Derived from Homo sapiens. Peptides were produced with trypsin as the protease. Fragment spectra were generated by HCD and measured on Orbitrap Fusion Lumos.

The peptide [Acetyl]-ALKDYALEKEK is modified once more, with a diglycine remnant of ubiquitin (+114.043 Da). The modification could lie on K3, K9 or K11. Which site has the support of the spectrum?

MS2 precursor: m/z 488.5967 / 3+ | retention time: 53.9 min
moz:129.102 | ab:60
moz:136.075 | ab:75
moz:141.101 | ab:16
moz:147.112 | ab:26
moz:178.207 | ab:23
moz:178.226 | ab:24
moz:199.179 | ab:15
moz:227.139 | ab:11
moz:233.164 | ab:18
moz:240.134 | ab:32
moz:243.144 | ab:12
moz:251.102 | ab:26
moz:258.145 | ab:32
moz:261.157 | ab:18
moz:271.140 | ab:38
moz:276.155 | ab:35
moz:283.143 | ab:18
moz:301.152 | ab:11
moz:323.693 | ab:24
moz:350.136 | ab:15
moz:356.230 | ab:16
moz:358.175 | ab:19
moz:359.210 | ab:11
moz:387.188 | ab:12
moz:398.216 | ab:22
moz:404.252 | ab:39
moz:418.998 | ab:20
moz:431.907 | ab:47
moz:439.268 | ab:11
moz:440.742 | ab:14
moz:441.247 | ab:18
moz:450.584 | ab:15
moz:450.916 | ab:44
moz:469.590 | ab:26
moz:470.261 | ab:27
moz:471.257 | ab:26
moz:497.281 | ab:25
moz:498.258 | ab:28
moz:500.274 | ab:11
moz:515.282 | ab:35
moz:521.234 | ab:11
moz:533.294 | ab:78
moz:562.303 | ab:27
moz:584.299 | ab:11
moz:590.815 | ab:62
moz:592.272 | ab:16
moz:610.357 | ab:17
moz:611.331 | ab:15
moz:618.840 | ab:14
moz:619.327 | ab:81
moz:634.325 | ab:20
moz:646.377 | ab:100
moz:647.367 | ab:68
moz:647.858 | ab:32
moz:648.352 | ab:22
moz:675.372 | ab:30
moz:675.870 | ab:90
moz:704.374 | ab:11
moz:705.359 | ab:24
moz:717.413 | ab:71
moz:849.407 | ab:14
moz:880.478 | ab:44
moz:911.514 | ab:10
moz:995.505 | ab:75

[Acetyl]-ALK[GG]DYALEKEK, modified at K3. y4+ at 533.294, y5+ at 646.377 and y8+ at 995.505 will fit K3 but will not fit K9. On the basis of y4+ at 533.294, y5+ at 646.377 and y8+ at 995.505, the site that fits is K3, not K11.

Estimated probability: 0.99
Marked peaks: y1-H2O+ (129.102), Y immonium (136.075), y1+ (147.112), b2+ (227.139), y2-H2O+ (258.145), y2+ (276.155), y5++ (323.693), internal DYA (350.136), internal LK[GG] (356.230), internal K[GG]D (358.175), y6++ (359.210), internal EKE (387.188), y3+ (404.252), y7++ (440.742), y10+++ (450.916), internal LK[GG]D (471.257), y8++ (498.258), internal LEKE (500.274), y4-H2O+ (515.282), internal K[GG]DY (521.234), y4+ (533.294), b4+ (584.299), internal K[GG]DYA (592.272), y9++ (619.327), internal LK[GG]DY (634.325), y5+ (646.377), y10++ (675.870), y6+ (717.413), y7+ (880.478), y8+ (995.505)